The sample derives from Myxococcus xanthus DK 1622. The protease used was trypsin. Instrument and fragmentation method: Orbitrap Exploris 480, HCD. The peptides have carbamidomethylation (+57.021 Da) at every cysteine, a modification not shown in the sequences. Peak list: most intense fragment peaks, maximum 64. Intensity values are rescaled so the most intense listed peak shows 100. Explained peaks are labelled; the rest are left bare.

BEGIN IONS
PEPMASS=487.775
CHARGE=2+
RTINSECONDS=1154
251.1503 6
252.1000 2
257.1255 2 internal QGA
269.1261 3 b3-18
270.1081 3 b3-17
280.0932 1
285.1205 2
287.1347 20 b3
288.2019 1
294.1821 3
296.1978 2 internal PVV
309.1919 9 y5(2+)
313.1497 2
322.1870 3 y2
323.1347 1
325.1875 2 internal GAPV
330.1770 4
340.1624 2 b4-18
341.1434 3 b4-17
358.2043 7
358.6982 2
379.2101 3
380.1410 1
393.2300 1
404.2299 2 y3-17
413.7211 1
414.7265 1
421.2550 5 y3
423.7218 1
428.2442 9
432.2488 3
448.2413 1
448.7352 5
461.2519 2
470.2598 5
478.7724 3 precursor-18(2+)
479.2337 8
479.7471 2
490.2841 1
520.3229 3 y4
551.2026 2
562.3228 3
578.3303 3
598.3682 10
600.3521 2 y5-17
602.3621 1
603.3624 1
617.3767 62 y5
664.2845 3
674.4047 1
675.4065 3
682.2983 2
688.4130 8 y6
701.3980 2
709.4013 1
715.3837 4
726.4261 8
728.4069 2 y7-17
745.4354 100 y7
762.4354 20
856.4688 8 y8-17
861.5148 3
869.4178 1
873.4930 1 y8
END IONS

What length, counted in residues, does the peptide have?
Residue count: 9.

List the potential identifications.
1. TQGAPVVFR, 0.99

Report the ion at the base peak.
m/z: 745.4354 | Ion: y7 | Description: the last 7 residues (GAPVVFR), charge 1+

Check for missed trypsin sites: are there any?
None were missed.

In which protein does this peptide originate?
GYF domain-containing protein (MXAN_2752, Q1D8Q4), residues 643 to 651.